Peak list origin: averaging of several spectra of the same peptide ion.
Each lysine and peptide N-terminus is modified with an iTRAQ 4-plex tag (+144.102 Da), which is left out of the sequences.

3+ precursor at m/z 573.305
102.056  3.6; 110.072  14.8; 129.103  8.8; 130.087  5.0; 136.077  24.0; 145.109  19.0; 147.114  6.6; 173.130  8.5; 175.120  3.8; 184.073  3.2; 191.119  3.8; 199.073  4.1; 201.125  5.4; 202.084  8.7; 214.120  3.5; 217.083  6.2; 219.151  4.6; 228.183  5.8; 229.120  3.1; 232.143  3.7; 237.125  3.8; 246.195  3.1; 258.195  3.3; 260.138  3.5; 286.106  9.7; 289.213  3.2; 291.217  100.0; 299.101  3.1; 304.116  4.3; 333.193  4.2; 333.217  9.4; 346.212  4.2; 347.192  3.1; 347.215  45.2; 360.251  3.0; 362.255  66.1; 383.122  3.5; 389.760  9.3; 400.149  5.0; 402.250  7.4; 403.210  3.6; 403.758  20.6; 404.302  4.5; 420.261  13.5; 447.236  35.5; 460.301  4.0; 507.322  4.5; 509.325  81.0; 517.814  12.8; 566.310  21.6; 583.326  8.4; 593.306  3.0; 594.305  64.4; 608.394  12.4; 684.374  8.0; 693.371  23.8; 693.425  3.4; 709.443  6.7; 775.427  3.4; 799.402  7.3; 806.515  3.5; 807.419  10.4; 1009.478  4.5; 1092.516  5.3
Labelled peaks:
- y1 +K, 291.217
- y2 +A, 362.255
- y3 +F, 509.325
- y4 +V, 608.394
- y5 +T, 709.443
- b1 +S, 232.143
- b2 +T, 333.193
- b3 +N, 447.236
- b4 +F, 594.305
- b5 +V, 693.371
- b6 +N, 807.419
- b8 +SD, 1009.478
- b9-18, 1092.516
- a4, 566.310
- internal-TV-28, 173.130
- internal-NS-18, 184.073
- internal-DT-18, 199.073
- internal-TV, 201.125
- internal-NS, 202.084
- internal-VN, 214.120
- internal-DT, 217.083
- internal-SDT-18, 286.106
- internal-SDT, 304.116
- intact tag, 145.109
Best hit: STNFVNSDTVFAK
Probability correct: 0.99
Also possible: none found
Mods: only the fixed ones
Molecular formula: C71[13C]6H120N18[15N]2O24
Explained intensity: 63%
Cleavages seen: 11 of 12
Order not shown by the fragments: S7-D8

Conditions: Sample organism: Plasmodium falciparum. The fragmentation method was HCD.